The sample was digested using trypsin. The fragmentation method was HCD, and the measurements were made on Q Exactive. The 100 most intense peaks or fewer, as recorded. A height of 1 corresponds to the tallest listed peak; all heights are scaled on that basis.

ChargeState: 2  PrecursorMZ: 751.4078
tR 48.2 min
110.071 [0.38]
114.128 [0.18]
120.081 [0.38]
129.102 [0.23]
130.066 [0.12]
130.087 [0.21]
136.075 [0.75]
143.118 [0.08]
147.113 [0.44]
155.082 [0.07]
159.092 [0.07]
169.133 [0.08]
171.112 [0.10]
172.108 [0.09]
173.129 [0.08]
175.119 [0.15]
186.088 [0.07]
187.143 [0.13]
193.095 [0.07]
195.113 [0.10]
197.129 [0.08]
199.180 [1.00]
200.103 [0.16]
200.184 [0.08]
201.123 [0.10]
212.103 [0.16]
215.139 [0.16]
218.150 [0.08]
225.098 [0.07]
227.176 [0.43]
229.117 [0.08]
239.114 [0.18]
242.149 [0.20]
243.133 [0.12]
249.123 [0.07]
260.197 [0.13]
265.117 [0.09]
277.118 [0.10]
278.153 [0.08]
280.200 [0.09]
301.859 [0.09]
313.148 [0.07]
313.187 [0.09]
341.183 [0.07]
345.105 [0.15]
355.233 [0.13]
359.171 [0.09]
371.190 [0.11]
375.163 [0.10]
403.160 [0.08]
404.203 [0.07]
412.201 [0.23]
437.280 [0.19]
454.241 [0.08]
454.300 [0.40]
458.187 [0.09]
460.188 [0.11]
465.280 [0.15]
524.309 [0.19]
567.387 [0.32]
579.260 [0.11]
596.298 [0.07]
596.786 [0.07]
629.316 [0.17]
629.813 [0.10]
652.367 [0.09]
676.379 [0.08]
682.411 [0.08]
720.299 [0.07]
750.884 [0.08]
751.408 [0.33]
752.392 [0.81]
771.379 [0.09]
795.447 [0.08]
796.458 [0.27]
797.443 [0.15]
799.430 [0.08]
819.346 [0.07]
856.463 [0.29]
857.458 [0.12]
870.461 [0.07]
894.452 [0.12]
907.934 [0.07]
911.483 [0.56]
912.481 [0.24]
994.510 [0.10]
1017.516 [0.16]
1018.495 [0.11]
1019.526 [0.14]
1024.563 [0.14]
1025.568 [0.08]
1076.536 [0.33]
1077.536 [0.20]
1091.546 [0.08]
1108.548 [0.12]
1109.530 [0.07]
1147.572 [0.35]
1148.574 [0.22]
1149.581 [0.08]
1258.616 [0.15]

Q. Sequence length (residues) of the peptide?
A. 13 residues long.

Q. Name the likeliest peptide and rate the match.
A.
  LLQAGYGFQTYLK - firm

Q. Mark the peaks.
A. Imm-F = 120.081; y_1-H2O = 129.102; y_1-NH3 = 130.087; Imm-Y = 136.075; y_1 = 147.113; a_2 = 199.180; a_2 M+1 = 200.184; b_2 = 227.176; y_2 = 260.197; int LQA = 313.187; b_3 = 355.233; b_5-H2O = 465.280; y_4 = 524.309; y_11-H2O 2+ = 629.316; y_11-H2O 2+ M+1 = 629.813; y_5 = 652.367; p 2+ = 751.408; y_6 = 799.430; y_7 = 856.463; y_8 = 1019.526; y_9 = 1076.536; y_9 M+1 = 1077.536; y_10 = 1147.572; y_10 M+1 = 1148.574; y_10 M+2 = 1149.581; y_11-NH3 = 1258.616

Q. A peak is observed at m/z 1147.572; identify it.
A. m/z: 1147.572 | Ion: y_10 | Description: the last 10 residues (AGYGFQTYLK), charge 1+

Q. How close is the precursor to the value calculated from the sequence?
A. The theoretical m/z is 751.4061, which gives an error of +2.3 ppm.

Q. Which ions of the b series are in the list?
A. b2 and b3.